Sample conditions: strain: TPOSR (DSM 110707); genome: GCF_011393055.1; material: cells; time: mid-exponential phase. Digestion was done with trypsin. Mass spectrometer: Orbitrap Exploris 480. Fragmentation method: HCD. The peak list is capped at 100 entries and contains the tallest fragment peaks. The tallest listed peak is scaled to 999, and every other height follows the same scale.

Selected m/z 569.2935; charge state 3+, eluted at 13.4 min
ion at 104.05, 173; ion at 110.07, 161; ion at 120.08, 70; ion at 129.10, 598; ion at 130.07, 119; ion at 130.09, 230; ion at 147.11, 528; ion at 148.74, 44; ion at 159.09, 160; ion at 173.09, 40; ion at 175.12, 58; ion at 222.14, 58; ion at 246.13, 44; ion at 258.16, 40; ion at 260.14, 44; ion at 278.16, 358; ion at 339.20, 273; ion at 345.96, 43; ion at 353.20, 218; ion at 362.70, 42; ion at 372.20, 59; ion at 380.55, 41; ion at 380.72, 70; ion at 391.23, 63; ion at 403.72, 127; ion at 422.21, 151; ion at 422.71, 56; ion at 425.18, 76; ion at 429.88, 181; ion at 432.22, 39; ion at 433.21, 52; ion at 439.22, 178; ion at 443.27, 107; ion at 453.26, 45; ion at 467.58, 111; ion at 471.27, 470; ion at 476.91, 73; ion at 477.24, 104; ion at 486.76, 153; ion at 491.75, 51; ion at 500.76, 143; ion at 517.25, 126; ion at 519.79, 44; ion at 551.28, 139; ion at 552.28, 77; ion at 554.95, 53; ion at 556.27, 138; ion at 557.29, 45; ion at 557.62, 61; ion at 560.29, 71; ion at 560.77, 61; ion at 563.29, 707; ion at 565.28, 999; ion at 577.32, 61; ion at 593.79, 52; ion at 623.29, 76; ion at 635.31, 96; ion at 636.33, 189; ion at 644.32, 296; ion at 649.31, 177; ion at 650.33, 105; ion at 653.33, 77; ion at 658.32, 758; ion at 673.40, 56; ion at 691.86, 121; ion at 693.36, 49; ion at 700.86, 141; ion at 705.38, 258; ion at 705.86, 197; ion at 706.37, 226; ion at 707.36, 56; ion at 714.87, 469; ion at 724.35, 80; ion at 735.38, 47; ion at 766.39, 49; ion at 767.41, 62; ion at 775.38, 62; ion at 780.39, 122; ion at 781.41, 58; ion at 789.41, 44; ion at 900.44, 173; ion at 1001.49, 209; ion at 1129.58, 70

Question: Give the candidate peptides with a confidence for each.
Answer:
1. TRNVPHTGHEWLMK (0.99)

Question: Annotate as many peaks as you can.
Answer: 565.28 is b10 2+, 658.32 is b11 2+, 563.29 is parent-H2O 3+, 129.10 is y1-H2O, 147.11 is y1, 471.27 is b4, 714.87 is b12 2+, 278.16 is y2, 705.38 is b6, 130.09 is y1-NH3, 706.37 is y5, 353.20 is b6 2+, 1001.49 is y8, 705.86 is b12-H2O 2+, 649.31 is b11-H2O 2+, 900.44 is y7, 104.05 is imm(M), 110.07 is imm(H), 159.09 is imm(W), 422.21 is y6 2+, 500.76 is b9 2+, 556.27 is b10-H2O 2+, 403.72 is b7 2+, 780.39 is b13 2+, 443.27 is a4, 425.18 is TGHE internal, 560.29 is y4-NH3, 391.23 is y3, 560.77 is y9-H2O 2+, 577.32 is y4, 372.20 is b3, 491.75 is b9-H2O 2+, 453.26 is b4-H2O, 789.41 is b7-NH3, 260.14 is y2-H2O, 258.16 is b2, 432.22 is b8 2+